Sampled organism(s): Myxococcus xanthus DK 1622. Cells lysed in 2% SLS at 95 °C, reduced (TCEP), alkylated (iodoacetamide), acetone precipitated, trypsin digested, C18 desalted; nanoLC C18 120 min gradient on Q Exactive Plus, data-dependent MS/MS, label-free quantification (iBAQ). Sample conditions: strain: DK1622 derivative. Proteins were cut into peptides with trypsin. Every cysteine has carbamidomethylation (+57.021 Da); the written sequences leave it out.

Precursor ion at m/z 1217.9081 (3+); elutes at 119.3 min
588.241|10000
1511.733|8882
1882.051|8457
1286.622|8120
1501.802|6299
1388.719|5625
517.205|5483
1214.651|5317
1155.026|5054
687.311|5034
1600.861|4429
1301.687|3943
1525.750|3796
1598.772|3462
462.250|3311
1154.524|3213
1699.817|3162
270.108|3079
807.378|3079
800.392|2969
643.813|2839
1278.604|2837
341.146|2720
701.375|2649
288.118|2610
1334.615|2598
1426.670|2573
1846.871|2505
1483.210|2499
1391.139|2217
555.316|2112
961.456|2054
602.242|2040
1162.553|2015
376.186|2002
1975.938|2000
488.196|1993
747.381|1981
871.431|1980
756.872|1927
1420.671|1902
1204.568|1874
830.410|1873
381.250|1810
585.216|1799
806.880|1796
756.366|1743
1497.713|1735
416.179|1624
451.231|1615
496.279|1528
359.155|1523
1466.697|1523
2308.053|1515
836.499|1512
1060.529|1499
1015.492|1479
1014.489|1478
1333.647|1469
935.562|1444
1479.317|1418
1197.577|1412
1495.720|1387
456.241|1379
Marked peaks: 1511.733 -> y12, 1286.622 -> y10, 1525.750 -> y26²⁺, 1598.772 -> y13, 1154.524 -> b12, 1699.817 -> y14, 270.108 -> b3-H2O, 643.813 -> y10²⁺, 341.146 -> b4-H2O, 701.375 -> y5, 288.118 -> b3, 1846.871 -> y15, 961.456 -> y7, 602.242 -> b6, 376.186 -> int. EFV, 1975.938 -> y16, 488.196 -> b5, 756.872 -> y12²⁺+i, 1420.671 -> y24²⁺, 830.410 -> y6, 381.250 -> int. PLGL, 585.216 -> b6-NH3, 756.366 -> y12²⁺, 416.179 -> int. TAEN, 451.231 -> y3, 496.279 -> int. PLGLN[+0.9840], 359.155 -> b4, 1060.529 -> y8
Matches:
1. ADTAENPLGLN[+0.9840]GFEFVEFTSPQPEVMEHLFER | uncertain, 60%
Measured neutral mass: 3650.702 Da